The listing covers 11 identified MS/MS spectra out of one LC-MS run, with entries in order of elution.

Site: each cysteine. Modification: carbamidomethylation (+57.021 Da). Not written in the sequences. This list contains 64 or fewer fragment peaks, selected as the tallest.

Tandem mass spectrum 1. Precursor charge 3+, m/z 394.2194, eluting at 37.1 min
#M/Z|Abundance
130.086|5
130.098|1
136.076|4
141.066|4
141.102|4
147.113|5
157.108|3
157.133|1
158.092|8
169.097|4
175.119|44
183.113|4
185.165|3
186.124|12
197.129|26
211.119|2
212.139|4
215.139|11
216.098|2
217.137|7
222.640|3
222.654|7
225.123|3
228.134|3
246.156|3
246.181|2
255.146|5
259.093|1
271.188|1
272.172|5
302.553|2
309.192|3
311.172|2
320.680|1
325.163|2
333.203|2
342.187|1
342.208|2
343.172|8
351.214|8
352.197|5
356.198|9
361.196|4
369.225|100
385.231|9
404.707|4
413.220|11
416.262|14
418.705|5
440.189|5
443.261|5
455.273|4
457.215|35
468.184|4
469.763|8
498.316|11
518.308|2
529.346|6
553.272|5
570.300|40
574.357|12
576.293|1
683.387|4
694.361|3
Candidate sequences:
1. ELLNARDPPR	high
Formula: C50H85N17O16
Matched intensity: 53%
Fragment annotation:
| m/z | ion |
|---|---|
| 157.108 | y1-H2O |
| 158.092 | y1-NH3 |
| 175.119 | y1 |
| 215.139 | a2 |
| 225.123 | b2-H2O |
| 228.134 | internal-LN |
| 255.146 | y2-NH3 |
| 272.172 | y2 |
| 320.680 | y5^2+ |
| 342.187 | internal-NAR |
| 343.172 | internal-ARD |
| 351.214 | y3-H2O |
| 352.197 | y3-NH3 |
| 356.198 | y6^2+ |
| 369.225 | y3 |
| 404.707 | y7-NH3^2+ |
| 413.220 | y7^2+ |
| 455.273 | internal-LNAR |
| 457.215 | internal-NARD |
| 469.763 | y8^2+ |
| 694.361 | y6-NH3 |

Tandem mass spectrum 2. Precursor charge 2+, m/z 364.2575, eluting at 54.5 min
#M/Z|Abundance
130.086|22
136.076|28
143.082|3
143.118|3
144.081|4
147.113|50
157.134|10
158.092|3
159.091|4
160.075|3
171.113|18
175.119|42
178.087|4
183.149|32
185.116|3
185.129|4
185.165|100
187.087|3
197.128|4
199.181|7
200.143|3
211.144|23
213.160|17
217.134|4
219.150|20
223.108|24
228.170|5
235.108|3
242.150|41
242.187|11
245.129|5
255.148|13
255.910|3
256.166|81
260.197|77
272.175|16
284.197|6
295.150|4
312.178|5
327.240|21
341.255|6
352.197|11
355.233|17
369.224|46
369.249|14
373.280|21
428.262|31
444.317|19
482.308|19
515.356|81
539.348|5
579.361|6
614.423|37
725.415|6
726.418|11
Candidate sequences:
1. IVAAILK	high
Formula: C35H66N8O8
Matched intensity: 62%
Fragment annotation:
| m/z | ion |
|---|---|
| 130.086 | y1-NH3 |
| 143.082 | internal-AA |
| 143.118 | internal-VA-CO |
| 147.113 | y1 |
| 157.134 | internal-AI-CO |
| 171.113 | internal-VA |
| 185.129 | internal-AI |
| 185.165 | a2 |
| 213.160 | b2 |
| 242.150 | internal-VAA |
| 242.187 | y2-H2O |
| 256.166 | internal-AAI |
| 260.197 | y2 |
| 284.197 | b3 |
| 327.240 | a4 |
| 355.233 | b4 |
| 369.249 | internal-AAIL |
| 373.280 | y3 |
| 444.317 | y4 |
| 515.356 | y5 |
| 614.423 | y6 |

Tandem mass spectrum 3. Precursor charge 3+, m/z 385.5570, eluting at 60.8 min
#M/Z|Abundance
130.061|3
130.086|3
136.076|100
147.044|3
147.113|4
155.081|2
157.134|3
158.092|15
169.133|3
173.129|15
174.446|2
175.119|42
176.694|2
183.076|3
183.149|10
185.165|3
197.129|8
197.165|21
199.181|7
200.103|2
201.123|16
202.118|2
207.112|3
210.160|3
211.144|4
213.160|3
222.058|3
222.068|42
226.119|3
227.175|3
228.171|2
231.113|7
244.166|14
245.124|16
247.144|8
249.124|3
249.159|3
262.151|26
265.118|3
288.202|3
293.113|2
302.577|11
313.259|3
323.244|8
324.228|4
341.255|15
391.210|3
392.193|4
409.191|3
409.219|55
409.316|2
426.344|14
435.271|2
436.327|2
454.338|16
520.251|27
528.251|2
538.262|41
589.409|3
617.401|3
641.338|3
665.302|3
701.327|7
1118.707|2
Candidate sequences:
1. KVLIYEFSR	high
Formula: C55H87N13O14
Matched intensity: 66%
Taxon: Cajanus cajan
Fragment annotation:
| m/z | ion |
|---|---|
| 136.076 | immonium Y |
| 158.092 | y1-NH3 |
| 175.119 | y1 |
| 185.165 | internal-VL-CO |
| 199.181 | internal-LI-CO |
| 210.160 | b2-H2O |
| 211.144 | b2-NH3 |
| 213.160 | internal-VL |
| 227.175 | internal-LI |
| 228.171 | b2 |
| 245.124 | y2-NH3 |
| 262.151 | y2 |
| 265.118 | internal-YE-CO |
| 293.113 | internal-YE |
| 313.259 | a3 |
| 323.244 | b3-H2O |
| 324.228 | b3-NH3 |
| 341.255 | b3 |
| 391.210 | y3-H2O |
| 392.193 | y3-NH3 |
| 409.219 | y3 |
| 426.344 | a4 |
| 436.327 | b4-H2O |
| 454.338 | b4 |
| 520.251 | y4-H2O |
| 538.262 | y4 |
| 589.409 | a5 |
| 617.401 | b5 |
| 701.327 | y5 |

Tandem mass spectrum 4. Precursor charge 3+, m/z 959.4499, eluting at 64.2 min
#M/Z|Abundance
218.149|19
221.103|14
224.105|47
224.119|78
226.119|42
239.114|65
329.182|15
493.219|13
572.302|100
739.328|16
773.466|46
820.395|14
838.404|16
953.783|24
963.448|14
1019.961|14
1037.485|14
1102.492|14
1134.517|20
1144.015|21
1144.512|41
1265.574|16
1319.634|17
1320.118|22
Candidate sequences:
1. HTGQSVEVIQTNMDRDNFMTPQEAK	fairly high
Formula: C119H190N36O43S2
Matched intensity: 62%
Taxon: Cajanus cajan
Fragment annotation:
| m/z | ion |
|---|---|
| 218.149 | y2 |
| 221.103 | b2-H2O |
| 226.119 | internal-PQ |
| 239.114 | b2 |
| 329.182 | y3-H2O |
| 493.219 | b5-H2O |
| 572.302 | y5 |
| 739.328 | b7 |
| 820.395 | b8-H2O |
| 838.404 | b8 |
| 963.448 | b17^2+ |
| 1019.961 | y17^2+ |
| 1102.492 | b19^2+ |
| 1144.015 | b20-H2O^2+ |
| 1144.512 | b20-NH3^2+ |
| 1265.574 | b22^2+ |

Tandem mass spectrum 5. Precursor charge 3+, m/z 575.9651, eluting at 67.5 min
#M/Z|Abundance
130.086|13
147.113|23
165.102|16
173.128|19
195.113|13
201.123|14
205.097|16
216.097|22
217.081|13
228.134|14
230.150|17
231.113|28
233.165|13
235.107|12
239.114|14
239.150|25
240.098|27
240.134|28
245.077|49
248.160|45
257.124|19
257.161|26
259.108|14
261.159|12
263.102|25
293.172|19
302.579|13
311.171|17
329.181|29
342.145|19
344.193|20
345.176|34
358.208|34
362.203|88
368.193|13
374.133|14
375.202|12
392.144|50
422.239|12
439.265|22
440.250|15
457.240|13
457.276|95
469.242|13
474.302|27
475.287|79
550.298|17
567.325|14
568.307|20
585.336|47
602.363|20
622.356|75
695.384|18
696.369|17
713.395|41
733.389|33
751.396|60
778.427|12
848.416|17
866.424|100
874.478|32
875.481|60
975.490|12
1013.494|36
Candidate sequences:
1. KQTVQQFDEFLNTK	high
Formula: C77H120N20O25
Matched intensity: 79%
Taxon: Cajanus cajan
Fragment annotation:
| m/z | ion |
|---|---|
| 130.086 | y1-NH3 |
| 147.113 | y1 |
| 173.128 | internal-TV-CO |
| 201.123 | internal-TV |
| 216.097 | internal-NT |
| 217.081 | internal-DE-CO |
| 228.134 | internal-VQ |
| 230.150 | y2-H2O |
| 233.165 | internal-FL-CO |
| 235.107 | internal-FD-CO |
| 239.150 | b2-H2O |
| 240.134 | b2-NH3 |
| 245.077 | internal-DE |
| 248.160 | y2 |
| 257.124 | internal-QQ |
| 257.161 | b2 |
| 261.159 | internal-FL |
| 263.102 | internal-FD |
| 293.172 | b5^2+ |
| 311.171 | internal-QTV-H2O |
| 329.181 | internal-QTV |
| 344.193 | y3-H2O |
| 345.176 | y3-NH3 |
| 358.208 | b3 |
| 362.203 | y3 |
| 374.133 | internal-FDE-H2O |
| 375.202 | internal-FLN |
| 392.144 | internal-FDE |
| 439.265 | b4-H2O |
| 440.250 | b4-NH3 |
| 457.240 | internal-QTVQ |
| 457.276 | b4 |
| 475.287 | y4 |
| 567.325 | b5-H2O |
| 568.307 | b5-NH3 |
| 585.336 | b5 |
| 622.356 | y5 |
| 695.384 | b6-H2O |
| 696.369 | b6-NH3 |
| 713.395 | b6 |
| 733.389 | y6-H2O |
| 751.396 | y6 |
| 848.416 | y7-H2O |
| 866.424 | y7 |
| 975.490 | b8 |
| 1013.494 | y8 |

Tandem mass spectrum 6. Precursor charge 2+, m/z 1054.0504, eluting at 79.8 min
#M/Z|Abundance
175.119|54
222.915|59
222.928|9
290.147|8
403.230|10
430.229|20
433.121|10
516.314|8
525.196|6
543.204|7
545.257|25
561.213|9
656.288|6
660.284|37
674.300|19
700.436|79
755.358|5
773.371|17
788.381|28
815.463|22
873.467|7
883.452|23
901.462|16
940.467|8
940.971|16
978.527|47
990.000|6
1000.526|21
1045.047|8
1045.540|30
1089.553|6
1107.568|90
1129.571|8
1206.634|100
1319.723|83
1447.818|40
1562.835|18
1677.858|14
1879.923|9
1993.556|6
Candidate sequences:
1. KVSDDDKLVEYDALLLDR	high
Formula: C92H151N23O33
Matched intensity: 86%
Fragment annotation:
| m/z | ion |
|---|---|
| 175.119 | y1 |
| 290.147 | y2 |
| 403.230 | y3 |
| 430.229 | b4 |
| 433.121 | internal-SDDD |
| 516.314 | y4 |
| 545.257 | b5 |
| 660.284 | b6 |
| 700.436 | y6 |
| 788.381 | b7 |
| 815.463 | y7 |
| 873.467 | a8 |
| 883.452 | b8-H2O |
| 901.462 | b8 |
| 940.467 | y16^2+ |
| 940.971 | y16^2+ M+1 |
| 978.527 | y8 |
| 990.000 | y17^2+ |
| 1000.526 | b9 |
| 1045.047 | precursor-H2O^2+ |
| 1045.540 | precursor-NH3^2+ |
| 1089.553 | y9-H2O |
| 1107.568 | y9 |
| 1129.571 | b10 |
| 1206.634 | y10 |
| 1319.723 | y11 |
| 1447.818 | y12 |
| 1562.835 | y13 |
| 1677.858 | y14 |
| 1879.923 | y16 |

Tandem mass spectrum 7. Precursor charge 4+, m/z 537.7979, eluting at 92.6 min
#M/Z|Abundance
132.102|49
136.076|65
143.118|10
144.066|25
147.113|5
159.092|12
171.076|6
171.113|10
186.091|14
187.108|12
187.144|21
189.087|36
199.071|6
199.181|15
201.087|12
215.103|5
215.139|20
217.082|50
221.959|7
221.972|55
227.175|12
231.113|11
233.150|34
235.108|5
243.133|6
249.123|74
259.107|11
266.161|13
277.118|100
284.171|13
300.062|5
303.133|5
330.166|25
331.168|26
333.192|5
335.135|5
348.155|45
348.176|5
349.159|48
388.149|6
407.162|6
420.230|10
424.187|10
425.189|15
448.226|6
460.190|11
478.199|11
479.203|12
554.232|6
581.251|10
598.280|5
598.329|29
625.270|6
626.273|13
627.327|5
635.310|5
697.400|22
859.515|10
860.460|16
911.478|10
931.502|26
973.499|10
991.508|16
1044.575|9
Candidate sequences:
1. ILKDFSGTEILAYVSQVHK	high
Formula: C99H158N24O29
Matched intensity: 21%
Taxon: Cajanus cajan
Fragment annotation:
| m/z | ion |
|---|---|
| 136.076 | immonium Y |
| 147.113 | y1 |
| 199.181 | a2 |
| 227.175 | b2 |
| 266.161 | y2-H2O |
| 284.171 | y2 |
| 598.329 | y5 |
| 697.400 | y6 |
| 860.460 | y7 |
| 931.502 | y8 |
| 973.499 | b9-H2O |
| 991.508 | b9 |
| 1044.575 | y9 |

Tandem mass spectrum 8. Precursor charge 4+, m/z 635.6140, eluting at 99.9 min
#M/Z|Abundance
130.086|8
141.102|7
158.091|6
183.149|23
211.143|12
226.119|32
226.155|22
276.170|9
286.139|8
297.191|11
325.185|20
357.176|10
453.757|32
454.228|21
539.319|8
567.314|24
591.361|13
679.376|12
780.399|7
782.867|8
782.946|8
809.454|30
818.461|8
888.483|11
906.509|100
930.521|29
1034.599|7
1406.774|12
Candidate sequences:
1. LPAGVEIPKVEPQFKPPFLGFTK	fairly high
Formula: C124H191N27O30
Matched intensity: 84%
Taxon: Cajanus cajan
Fragment annotation:
| m/z | ion |
|---|---|
| 130.086 | y1-NH3 |
| 183.149 | a2 |
| 211.143 | b2 |
| 226.119 | internal-PQ |
| 226.155 | internal-PK |
| 276.170 | internal-FK |
| 286.139 | internal-GVE |
| 325.185 | internal-PAGV |
| 357.176 | internal-AGVE |
| 453.757 | y8^2+ |
| 454.228 | internal-VEPQ |
| 539.319 | a6 |
| 567.314 | b6 |
| 679.376 | internal-PKVEPQ |
| 809.454 | y7 |
| 906.509 | y8 |
| 930.521 | y16^2+ |
| 1034.599 | y9 |
| 1406.774 | y12 |

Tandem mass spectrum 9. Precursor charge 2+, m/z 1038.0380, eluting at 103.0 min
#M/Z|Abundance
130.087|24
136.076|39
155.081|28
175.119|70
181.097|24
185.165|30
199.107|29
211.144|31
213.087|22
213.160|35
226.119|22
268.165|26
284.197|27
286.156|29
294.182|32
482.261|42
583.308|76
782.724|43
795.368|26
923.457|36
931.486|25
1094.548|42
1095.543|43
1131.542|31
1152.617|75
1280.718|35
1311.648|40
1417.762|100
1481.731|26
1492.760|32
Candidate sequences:
1. GVSADDIHKVEELVTSTFK	fairly high
Formula: C91H147N23O32
Matched intensity: 50%
Taxon: Cajanus cajan
Fragment annotation:
| m/z | ion |
|---|---|
| 130.087 | y1-NH3 |
| 185.165 | internal-LV-CO |
| 213.160 | internal-LV |
| 226.119 | b3-H2O |
| 294.182 | y2 |
| 482.261 | y4 |
| 583.308 | y5 |
| 795.368 | b8 |
| 923.457 | b9 |
| 1152.617 | y10 |
| 1280.718 | y11 |
| 1417.762 | y12 |
| 1492.760 | b14 |

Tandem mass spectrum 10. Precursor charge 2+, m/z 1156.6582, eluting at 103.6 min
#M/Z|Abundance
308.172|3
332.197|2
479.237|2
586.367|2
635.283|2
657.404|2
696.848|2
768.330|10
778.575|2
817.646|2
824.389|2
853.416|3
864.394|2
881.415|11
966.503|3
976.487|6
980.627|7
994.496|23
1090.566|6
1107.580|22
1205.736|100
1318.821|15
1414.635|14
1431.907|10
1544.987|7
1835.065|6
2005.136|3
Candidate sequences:
1. LGHGNSSDLLIPQPIIALQGLR	fairly high
Formula: C103H174N30O30
Matched intensity: 86%
Taxon: Cajanus cajan
Fragment annotation:
| m/z | ion |
|---|---|
| 308.172 | b3 |
| 479.237 | b5 |
| 586.367 | y5 |
| 635.283 | b7-H2O |
| 657.404 | y6 |
| 768.330 | b8 |
| 853.416 | a9 |
| 881.415 | b9 |
| 966.503 | a10 |
| 976.487 | b10-H2O |
| 980.627 | y9 |
| 994.496 | b10 |
| 1107.580 | b11 |
| 1205.736 | y11 |
| 1318.821 | y12 |
| 1431.907 | y13 |
| 1544.987 | y14 |
| 2005.136 | y19 |

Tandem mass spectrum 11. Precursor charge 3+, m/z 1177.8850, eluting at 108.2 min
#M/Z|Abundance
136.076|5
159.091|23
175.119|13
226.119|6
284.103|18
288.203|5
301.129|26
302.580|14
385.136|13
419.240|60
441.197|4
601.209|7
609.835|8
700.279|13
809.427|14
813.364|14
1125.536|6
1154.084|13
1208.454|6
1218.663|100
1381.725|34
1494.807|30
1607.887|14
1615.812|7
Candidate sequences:
1. WNYDGSSTDQAPGDDSEVILYPQAIFKDPFR	fairly high
Formula: C159H227N39O53
Matched intensity: 86%
Taxon: Cajanus cajan
Fragment annotation:
| m/z | ion |
|---|---|
| 136.076 | immonium Y |
| 159.091 | immonium W |
| 175.119 | y1 |
| 226.119 | internal-PQ |
| 284.103 | b2-NH3 |
| 301.129 | b2 |
| 385.136 | internal-PGDD |
| 419.240 | y3 |
| 601.209 | internal-PGDDSE |
| 609.835 | y10^2+ |
| 809.427 | y6 |
| 1154.084 | y20^2+ |
| 1208.454 | b11-NH3 |
| 1218.663 | y10 |
| 1381.725 | y11 |
| 1494.807 | y12 |
| 1607.887 | y13 |

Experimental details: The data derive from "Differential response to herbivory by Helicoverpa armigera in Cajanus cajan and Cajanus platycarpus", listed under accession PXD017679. The sample is from Cajanus cajan. Sample conditions: material: leaf. Proteins were cut into peptides with trypsin. The peptides were measured on Q Exactive HF.